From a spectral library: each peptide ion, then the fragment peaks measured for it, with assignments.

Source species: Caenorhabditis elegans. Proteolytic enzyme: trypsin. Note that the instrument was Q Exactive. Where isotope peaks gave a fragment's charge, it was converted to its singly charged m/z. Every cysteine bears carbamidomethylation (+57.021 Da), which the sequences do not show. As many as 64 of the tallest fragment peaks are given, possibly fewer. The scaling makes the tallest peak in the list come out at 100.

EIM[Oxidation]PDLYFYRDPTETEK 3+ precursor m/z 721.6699
142.061 2
147.112 10 y_1
152.056 10
169.146 1
174.159 2
197.128 4
197.722 1
213.087 11 internal PD
215.139 17 a_2
218.150 2
223.131 2
235.144 3
243.133 7 b_2
258.144 4 y_2-H2O
276.155 3 y_2
281.162 1
308.159 8
326.171 9 b_3-CH4SO
372.159 29 b_3-H2O
377.204 5 y_3
441.173 2
551.764 2
592.284 2
619.958 4
633.253 5
688.666 2
704.344 23 y_6
838.883 4 y_13^2
839.396 3
859.416 2
860.435 3
929.437 3
961.429 2
1005.432 8
1015.442 2
1070.493 17
1285.603 7 y_10
1398.640 2
1448.657 10 y_11
1562.754 22
1763.715 3
1773.831 100 y_14
2081.988 7
Conf.: 99%

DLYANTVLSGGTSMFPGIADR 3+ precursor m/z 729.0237
147.112 1
155.081 2 internal PG
159.092 3
171.077 1
175.119 14 y_1
183.113 2
198.087 3 internal NT-H2O
200.103 1
201.123 26 a_2
216.098 4 internal NT
229.118 14 b_2
235.075 2
268.167 1 internal PGI
361.183 4 y_3
374.173 1 b_3-H2O
392.182 9 b_3
405.670 1
406.163 2
432.188 2
463.217 1 b_4
474.265 1 y_4
501.778 1
531.290 9 y_5
538.303 3
568.313 1
611.319 3 y_6-NH3
628.341 100 y_6
640.226 2
660.295 1 b_6-H2O
678.305 2 b_6
739.293 1
748.440 4
759.366 4 b_7-H2O
775.409 27 y_7
777.391 1
892.497 10
906.449 12 y_8
993.482 12 y_9
1003.525 3
1020.555 5
1067.432 1
1094.537 2 y_10
1208.572 3 y_12
1277.593 3 y_13-H2O
1295.603 7 y_13
1391.690 1
1408.694 2 y_14
Conf.: 99%